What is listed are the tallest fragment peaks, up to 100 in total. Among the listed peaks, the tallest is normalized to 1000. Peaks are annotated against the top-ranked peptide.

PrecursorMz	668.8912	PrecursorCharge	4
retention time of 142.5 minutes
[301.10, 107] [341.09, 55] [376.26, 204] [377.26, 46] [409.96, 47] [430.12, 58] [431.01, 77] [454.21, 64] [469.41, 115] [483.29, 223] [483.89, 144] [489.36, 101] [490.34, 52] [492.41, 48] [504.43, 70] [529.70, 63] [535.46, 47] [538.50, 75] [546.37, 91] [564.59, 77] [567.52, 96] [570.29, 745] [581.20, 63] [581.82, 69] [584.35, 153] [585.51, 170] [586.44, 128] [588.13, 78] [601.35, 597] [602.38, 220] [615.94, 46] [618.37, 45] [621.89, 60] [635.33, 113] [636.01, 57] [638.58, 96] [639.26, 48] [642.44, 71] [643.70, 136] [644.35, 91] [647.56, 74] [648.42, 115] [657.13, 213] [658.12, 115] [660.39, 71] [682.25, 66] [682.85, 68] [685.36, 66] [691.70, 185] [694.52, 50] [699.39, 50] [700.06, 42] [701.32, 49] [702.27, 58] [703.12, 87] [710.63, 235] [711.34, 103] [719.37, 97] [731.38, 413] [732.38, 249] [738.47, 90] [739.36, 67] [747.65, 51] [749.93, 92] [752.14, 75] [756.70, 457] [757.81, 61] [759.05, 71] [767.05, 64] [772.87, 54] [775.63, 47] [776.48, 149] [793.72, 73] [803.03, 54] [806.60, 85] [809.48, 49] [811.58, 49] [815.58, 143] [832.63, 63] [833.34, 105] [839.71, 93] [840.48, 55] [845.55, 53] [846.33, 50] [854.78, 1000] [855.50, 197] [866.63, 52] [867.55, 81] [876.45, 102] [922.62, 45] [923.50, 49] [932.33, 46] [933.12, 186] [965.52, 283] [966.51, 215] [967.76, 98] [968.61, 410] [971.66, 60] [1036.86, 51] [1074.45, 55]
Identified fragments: 376.26 [y1] | 377.26 [y1 isotope] | 454.21 [b2-NH3] | 483.29 [b6++] | 570.29 [y13+++] | 584.35 [b3] | 601.35 [y3] | 602.38 [y3 isotope] | 635.33 [y9++] | 638.58 [b9++] | 699.39 [y10++] | 731.38 [b4] | 732.38 [b4 isotope] | 738.47 [y4] | 756.70 [y11++] | 809.48 [y5] | 854.78 [y13++] | 876.45 [b13++] | 922.62 [y6] | 965.52 [b6] | 966.51 [b6 isotope]
ID: (+229.16)-QLLFPHPVNQVTFLAHPQK(+229.16), probability 99%
Modifications: a TMT 6/10/11-plex tag on the N-terminus and a TMT 6/10/11-plex tag on K19
Monoisotopic mass: 2671.5368 Da
Error: -0.4 ppm
Cleavages seen: 11 of 18
From protein: Elongator complex protein 1 (ELP1, O95163)
Species: Homo sapiens
Stretches of unproven order: Q1-L3, P5-H6, P7-V8, V11-F13, P17-Q18

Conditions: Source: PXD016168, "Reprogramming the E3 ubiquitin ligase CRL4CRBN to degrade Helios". Organism: Homo sapiens. Sample conditions: run type: fraction series; strain: Jurkat; material: cells; health: T-cell acute lymphoblastic leukemia cell line; time: 4 hours; tmt channels: vehicle (DMSO) x3, ALV1 1 µM, ALV2 1 µM; fraction: 6. Digestion was done with trypsin. Fragmentation by CID; spectra measured on Orbitrap Fusion Lumos. Expect fragment mass errors of up to 0.5 m/z.